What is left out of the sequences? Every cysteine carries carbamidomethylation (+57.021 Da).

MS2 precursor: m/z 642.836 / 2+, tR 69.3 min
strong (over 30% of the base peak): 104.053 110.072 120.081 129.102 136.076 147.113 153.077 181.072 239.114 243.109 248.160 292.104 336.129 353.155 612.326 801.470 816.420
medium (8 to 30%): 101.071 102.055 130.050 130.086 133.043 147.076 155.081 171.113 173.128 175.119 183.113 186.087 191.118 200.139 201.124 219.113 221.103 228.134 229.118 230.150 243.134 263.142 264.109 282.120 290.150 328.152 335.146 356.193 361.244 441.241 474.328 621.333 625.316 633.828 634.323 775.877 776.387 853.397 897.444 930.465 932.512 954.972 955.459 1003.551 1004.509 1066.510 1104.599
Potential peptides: {"[+43.0058]-HTAMPTEIITK": "90%"}
PTMs: carbamylation on the N-terminus; Formula: C55H93N15O18S; Theoretical neutral mass: 1283.6544 Da; Bonds covered: 8 of 10; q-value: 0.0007; Order not shown by the fragments: P5-E7
Interpreted peaks: y1 +K = 147.11, y2 +T = 248.16, y3 +I = 361.24, y4 +I = 474.33, y7 +PTE = 801.47, y8 +M = 932.51, y9 +A = 1003.55, y10 +T = 1104.60, b1 +[+43.0058]-H = 181.07, b2 +T = 282.12, b3 +A = 353.16, y1-H2O = 129.10, y1-NH3 = 130.09, y2-H2O = 230.15, b2-H2O = 264.11, b3-H2O = 335.15, a1 = 153.08, precursor-H2O++ = 633.83, precursor-NH3++ = 634.32, int(EI) = 243.13, int(PTE) = 328.15, immonium E = 102.06, immonium M = 104.05, immonium H = 110.07

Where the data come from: Organism(s): Nematostella vectensis. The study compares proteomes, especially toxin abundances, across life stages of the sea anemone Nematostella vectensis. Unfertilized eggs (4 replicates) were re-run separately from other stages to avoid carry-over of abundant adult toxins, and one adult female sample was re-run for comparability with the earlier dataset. Proteins were proteolysed with trypsin. Data were collected with HCD fragmentation on Q Exactive.